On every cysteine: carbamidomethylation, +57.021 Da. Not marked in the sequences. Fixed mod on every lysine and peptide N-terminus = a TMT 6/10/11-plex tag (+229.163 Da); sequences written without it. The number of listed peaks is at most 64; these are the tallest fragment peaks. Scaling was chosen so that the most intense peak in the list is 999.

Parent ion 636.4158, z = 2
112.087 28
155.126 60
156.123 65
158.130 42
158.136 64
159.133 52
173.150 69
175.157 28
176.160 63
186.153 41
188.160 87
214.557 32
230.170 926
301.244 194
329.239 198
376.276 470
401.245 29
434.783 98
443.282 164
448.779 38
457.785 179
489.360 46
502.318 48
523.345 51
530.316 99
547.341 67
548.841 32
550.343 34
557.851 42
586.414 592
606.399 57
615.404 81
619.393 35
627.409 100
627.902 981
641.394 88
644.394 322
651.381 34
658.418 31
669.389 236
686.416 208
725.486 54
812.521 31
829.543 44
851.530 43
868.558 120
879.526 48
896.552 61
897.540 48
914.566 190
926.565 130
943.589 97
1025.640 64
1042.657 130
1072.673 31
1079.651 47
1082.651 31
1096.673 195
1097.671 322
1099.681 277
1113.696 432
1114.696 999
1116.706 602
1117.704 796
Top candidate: VNSRPIK
How sure: very strong, 99%
PTMs: only the fixed ones
Monoisotopic mass: 1270.8127 Da
Error: +3.4 ppm
Matched intensity: 45%
Bond coverage: 6 of 6
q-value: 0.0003
From protein: Titin (Ttn, A2ASS6)
Measured neutral mass: 1270.817 Da
Residues the ladder does not order: none
Explained peaks: {"112.087": "imm. R-NH3", "230.170": "tag ion", "301.244": "a1", "329.239": "b1", "376.276": "y1", "443.282": "b2", "448.779": "b6^2", "489.360": "y2", "502.318": "a3", "530.316": "b3", "586.414": "y3", "627.409": "precursor-H2O^2", "627.902": "precursor-NH3^2", "658.418": "a4", "669.389": "b4-NH3", "686.416": "b4", "725.486": "y4-NH3", "812.521": "y5-NH3", "829.543": "y5", "868.558": "a6", "879.526": "b6-NH3", "896.552": "b6", "926.565": "y6-NH3", "943.589": "y6"}

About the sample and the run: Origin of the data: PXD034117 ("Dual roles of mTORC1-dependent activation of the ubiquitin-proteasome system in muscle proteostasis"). The biological source of the sample is Mus musculus. Conditions of this sample: material: skeletal muscle. The sample was digested using trypsin. Mass spectrometer: Q Exactive HF.